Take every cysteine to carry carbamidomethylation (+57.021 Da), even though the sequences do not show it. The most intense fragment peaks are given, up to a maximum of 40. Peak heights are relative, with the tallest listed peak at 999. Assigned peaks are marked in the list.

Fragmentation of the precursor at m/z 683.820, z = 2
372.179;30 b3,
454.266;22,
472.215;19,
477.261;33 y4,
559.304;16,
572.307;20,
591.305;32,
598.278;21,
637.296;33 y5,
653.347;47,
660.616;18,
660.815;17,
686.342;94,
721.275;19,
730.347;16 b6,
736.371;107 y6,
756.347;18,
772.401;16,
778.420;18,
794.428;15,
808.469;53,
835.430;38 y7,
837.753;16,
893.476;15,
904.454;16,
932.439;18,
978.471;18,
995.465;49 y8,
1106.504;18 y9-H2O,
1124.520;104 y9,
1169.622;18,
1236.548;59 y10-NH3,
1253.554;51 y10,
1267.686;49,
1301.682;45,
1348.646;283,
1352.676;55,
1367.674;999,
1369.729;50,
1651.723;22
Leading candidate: IEECVVCSDKK (near certain)
Elemental formula: C55H95N15O21S2; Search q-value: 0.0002; Protein match: E3 ubiquitin-protein ligase MIB1 (Mib1, Q80SY4); Residues: 863-873

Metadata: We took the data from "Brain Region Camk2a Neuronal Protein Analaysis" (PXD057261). The sample was prepared from Mus musculus. Brain tissue sonicated in urea/SDS lysis buffer, lipid and nucleic acid removal, pre-clearing, enrichment of azide-labelled proteins on DBCO agarose beads, digestion, desalting; nanoElute C18 25 cm, 32 min gradient, timsTOF Pro DDA-PASEF. Sample conditions: extract: BONCAT-labelled protein enrichment (DBCO beads). Digested with trypsin. MS instrument: timsTOF Pro.